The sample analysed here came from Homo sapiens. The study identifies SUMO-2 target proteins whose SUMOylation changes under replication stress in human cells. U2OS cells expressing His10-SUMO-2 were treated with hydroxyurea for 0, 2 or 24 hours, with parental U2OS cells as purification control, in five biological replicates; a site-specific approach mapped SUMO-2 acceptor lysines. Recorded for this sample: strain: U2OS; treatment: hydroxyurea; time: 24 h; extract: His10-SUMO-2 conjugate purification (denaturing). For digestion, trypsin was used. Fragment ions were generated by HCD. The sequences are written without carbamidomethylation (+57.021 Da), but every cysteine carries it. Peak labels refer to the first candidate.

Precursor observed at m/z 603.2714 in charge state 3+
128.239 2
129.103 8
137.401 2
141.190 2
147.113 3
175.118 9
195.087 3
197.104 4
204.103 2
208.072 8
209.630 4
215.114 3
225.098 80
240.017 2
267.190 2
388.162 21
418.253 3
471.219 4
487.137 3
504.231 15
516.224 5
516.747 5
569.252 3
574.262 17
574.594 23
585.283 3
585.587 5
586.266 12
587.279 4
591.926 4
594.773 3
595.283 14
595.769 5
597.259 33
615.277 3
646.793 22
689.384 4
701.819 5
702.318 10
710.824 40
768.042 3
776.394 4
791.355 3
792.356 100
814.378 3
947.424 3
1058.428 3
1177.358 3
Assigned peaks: y(14) 2+ 792.36, b(2) 225.10, y(13) 2+ 710.82, y(11) 2+ 597.26, y(15) 3+ isotope 574.59, y(12) 2+ 646.79, b(3) 388.16, y(15) 3+ 574.26, y(9) 2+ 504.23, y(13)-NH3 2+ 702.32, y(1) 175.12, y(13)-H2O 2+ 701.82, b(4) 516.22, y(3) 2+ 209.63, a(2) 197.10, y(3) 418.25
Call: SHYQVGEGSSNEDSRR (90%)
Mods: none; Matched intensity: 75%; Source protein: CASP8-associated protein 2 (CASP8AP2, Q9UKL3); Species: Homo sapiens; Measured neutral mass: 1806.792 Da; Stretches of unproven order: G6-E7, G8-D13, S14-R15